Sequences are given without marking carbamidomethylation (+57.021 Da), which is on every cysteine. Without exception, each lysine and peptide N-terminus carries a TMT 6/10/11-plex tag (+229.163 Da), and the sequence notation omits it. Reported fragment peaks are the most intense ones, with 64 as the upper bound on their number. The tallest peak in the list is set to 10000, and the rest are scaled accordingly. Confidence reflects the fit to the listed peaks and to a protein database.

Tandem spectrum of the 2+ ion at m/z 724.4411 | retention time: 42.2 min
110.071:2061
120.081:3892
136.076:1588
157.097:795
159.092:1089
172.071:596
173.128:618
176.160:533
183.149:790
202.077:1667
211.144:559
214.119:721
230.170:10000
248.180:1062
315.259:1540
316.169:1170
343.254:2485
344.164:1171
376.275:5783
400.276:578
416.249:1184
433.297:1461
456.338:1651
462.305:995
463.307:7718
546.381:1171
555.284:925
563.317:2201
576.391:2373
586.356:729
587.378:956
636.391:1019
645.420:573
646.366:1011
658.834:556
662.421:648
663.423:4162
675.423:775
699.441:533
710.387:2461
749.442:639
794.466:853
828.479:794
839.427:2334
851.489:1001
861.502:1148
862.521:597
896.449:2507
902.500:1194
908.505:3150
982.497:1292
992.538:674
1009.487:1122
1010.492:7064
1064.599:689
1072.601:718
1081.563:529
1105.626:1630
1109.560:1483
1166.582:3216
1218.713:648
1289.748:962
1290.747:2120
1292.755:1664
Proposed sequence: LLMWEIGK
How sure: 99%
Monoisotopic mass: 1446.8674 Da
Matched intensity: 29%
Backbone bonds with an ion: 7 of 7
Order not shown by the fragments: none
Fragment matches: 159.092 (Imm-W), 230.170 (intact tag), 315.259 (a1), 343.254 (b1), 376.275 (y1), 433.297 (y2), 456.338 (b2), 546.381 (y3), 587.378 (b3), 675.423 (y4), 861.502 (y5), 902.500 (b5), 992.538 (y6), 1072.601 (b7), 1105.626 (y7)

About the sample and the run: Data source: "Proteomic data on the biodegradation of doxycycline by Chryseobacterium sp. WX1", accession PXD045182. Biological source: Chryseobacterium sp. P567. Recorded for this sample: strain: WX1; material: cells; time: 24 h; medium: doxycycline degradation medium. Digested with trypsin. Instrument and fragmentation method: Orbitrap Exploris 480, HCD.